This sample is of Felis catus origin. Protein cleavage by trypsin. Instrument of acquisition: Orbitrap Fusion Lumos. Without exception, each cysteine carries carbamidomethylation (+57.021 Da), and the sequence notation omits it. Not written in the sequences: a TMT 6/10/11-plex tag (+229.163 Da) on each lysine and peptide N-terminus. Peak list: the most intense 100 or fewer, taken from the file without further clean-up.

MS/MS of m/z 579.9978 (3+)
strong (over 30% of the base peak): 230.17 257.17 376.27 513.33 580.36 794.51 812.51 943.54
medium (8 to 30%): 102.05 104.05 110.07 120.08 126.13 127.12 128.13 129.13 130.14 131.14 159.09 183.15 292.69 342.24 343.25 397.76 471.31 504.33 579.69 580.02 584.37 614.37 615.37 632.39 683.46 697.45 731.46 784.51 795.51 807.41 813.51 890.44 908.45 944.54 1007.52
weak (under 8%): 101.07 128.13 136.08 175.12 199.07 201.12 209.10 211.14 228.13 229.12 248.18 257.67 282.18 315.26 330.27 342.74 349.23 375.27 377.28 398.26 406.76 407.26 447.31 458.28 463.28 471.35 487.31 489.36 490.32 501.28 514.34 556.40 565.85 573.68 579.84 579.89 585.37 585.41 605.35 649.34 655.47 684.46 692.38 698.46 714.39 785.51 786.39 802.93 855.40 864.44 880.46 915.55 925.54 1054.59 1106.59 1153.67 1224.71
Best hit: LDFSDTVVQQK
Probability correct: 0.99
Calculated mass: 1736.9714 Da; Cleavages seen: 10 of 10; Protein: protein kinase C (PKN2, A0ABI7YXM7); Location: 34-44; Residues whose order the peaks leave open: none
Identified fragments: 101.07: Imm-Q, 120.08: Imm-F, 126.13: reporter, 127.12: reporter, 128.13: reporter, 128.13: reporter, 129.13: reporter, 130.14: reporter, 131.14: reporter, 230.17: tag ion, 315.26: a1, 343.25: b1, 376.27: y1, 377.28: y1 isotope, 458.28: b2, 487.31: y2-NH3, 504.33: y2, 605.35: b3, 615.37: y3-NH3, 632.39: y3, 692.38: b4, 731.46: y4, 807.41: b5, 880.46: a6, 890.44: b6-H2O, 908.45: b6, 1007.52: b7, 1106.59: b8
Further peaks fit a co-eluting peptide: LQIVEMPLAHK (3+, m/z 579.69): 471.31: b2, 513.33: y2, 584.37: y3, 683.46: b4, 697.45: y4, 794.51: y5, 812.51: b5, 925.54: y6, 943.54: b6, 1054.59: y7, 1224.71: b9